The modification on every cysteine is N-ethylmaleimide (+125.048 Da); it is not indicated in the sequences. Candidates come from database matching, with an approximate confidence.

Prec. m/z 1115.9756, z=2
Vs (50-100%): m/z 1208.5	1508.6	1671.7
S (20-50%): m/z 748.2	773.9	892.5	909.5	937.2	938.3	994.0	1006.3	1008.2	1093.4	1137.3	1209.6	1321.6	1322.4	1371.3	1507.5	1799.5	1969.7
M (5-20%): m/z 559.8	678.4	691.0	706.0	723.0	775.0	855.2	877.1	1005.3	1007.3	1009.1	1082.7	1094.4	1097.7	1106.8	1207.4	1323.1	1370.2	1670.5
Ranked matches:
  IIGDNTDMYAQ(+0.98)AYFDYDSK	0.75
  something unlisted	0.25
Observed mass: 2229.937 Da
Peak identities: {"1208.5": "y10", "1209.6": "y10 M+1", "1006.3": "b9-17", "1008.2": "y8", "937.2": "y7", "994.0": "y17-18^2", "1137.3": "y9", "1371.3": "y11", "773.9": "y6", "1969.7": "a17", "938.3": "y7 M+1", "1106.8": "prec-18^2", "1009.1": "y8 M+1", "1007.3": "b9-17 M+1", "1005.3": "b9-18", "775.0": "y6 M+1"}

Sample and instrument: Proteolysis: trypsin. The mass spectrometer used was Orbitrap Fusion Lumos, with CID as the fragmentation method. MS2 resolution: low (0.5 m/z tolerance).